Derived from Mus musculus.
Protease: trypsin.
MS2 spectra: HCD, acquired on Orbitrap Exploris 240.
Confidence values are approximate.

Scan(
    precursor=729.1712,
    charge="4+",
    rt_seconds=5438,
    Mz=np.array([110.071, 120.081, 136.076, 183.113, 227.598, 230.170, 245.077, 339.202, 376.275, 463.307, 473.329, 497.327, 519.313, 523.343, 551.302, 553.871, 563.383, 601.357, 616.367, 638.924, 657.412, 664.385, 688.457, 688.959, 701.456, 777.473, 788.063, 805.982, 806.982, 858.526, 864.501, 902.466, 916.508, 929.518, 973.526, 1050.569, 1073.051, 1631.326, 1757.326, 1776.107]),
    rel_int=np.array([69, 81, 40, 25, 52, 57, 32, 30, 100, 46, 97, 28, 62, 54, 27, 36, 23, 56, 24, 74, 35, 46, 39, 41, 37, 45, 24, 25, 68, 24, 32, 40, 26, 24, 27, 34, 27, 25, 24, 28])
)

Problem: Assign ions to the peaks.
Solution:
| m/z | ion |
|---|---|
| 136.076 | Y immonium |
| 230.170 | cleaved tag |
| 376.275 | y1 |
| 473.329 | y2 |
| 497.327 | y4^2+ |
| 551.302 | b3 |
| 553.871 | y5^2+ |
| 638.924 | y7^2+ |
| 664.385 | b4 |
| 688.457 | y8^2+ |
| 688.959 | y8^2+ isotope |
| 777.473 | b5 |
| 864.501 | b6 |
| 1050.569 | b8 |

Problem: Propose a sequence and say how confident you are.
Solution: [+229.1629]-GYTLLSEGIDEMVGIIYK[+229.1629]PK[+229.1629]
Confidence in the match: near certain

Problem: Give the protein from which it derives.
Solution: U5 small nuclear ribonucleoprotein 200 kDa helicase (Snrnp200, Q6P4T2), residues 86 to 105.

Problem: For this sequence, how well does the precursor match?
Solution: The calculated value is m/z 729.1708, and the resulting error is +0.5 ppm.